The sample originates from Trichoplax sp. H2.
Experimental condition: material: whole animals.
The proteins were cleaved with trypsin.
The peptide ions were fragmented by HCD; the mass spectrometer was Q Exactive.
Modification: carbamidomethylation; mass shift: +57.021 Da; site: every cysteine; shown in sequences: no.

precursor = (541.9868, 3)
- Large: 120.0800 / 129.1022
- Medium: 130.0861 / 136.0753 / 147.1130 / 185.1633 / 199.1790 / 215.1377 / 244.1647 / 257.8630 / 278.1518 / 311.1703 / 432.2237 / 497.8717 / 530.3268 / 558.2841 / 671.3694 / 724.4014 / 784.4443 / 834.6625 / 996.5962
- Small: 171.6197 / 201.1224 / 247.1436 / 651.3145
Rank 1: FVANPVLVIIDAQPK
ID confidence: 99%
Theoretical neutral mass: 1622.9396 Da; Error: -0.6 ppm; Matched intensity: 72%; Backbone bonds with an ion: 8 of 14; Order taken from the database: F1-V2, A3-N4, P5-V6, L7-V8, D11-Q13
Identified fragments: {"y1-H2O": 129.10, "F immonium": 120.08, "y2": 244.16, "y5": 558.28, "b7-NH3": 724.40, "y1-NH3": 130.09, "y7": 784.44, "y6": 671.37, "y9": 996.60, "b4": 432.22, "y1": 147.11, "NPV internal": 311.17, "b2": 247.14}